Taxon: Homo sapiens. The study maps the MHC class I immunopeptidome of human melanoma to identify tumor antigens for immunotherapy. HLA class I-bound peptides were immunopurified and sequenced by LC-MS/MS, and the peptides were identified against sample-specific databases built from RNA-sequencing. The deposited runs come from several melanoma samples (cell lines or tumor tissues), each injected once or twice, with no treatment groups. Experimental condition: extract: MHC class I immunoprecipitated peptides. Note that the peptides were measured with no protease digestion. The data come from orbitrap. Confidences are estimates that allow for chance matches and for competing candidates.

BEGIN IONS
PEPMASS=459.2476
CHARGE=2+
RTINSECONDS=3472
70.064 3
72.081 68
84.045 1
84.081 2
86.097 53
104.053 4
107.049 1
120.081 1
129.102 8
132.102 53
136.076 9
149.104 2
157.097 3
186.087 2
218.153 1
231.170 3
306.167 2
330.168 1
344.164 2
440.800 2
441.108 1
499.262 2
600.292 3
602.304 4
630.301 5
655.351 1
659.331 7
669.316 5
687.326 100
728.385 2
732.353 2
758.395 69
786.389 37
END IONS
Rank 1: SPRASMGVL (almost certain, 99%)
Precursor error: +0.7 ppm | Matched intensity: 91% | Cleavages seen: 4 of 8 | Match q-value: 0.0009 | Source protein: TP53-binding protein 1 (TP53BP1, Q12888) | Position in protein: 1656-1664 | Taxon: Homo sapiens | Neutral mass: 916.481 Da
Peak assignments: 70.064 imm(P), 72.081 imm(V), 86.097 imm(L/I), 104.053 imm(M), 132.102 y(1), 157.097 a(2), 231.170 y(2), 344.164 b(7)++, 499.262 b(5), 600.292 internal-PRASMG, 602.304 a(6), 630.301 b(6), 659.331 a(7), 669.316 b(7)-H2O, 687.326 b(7), 758.395 a(8), 786.389 b(8)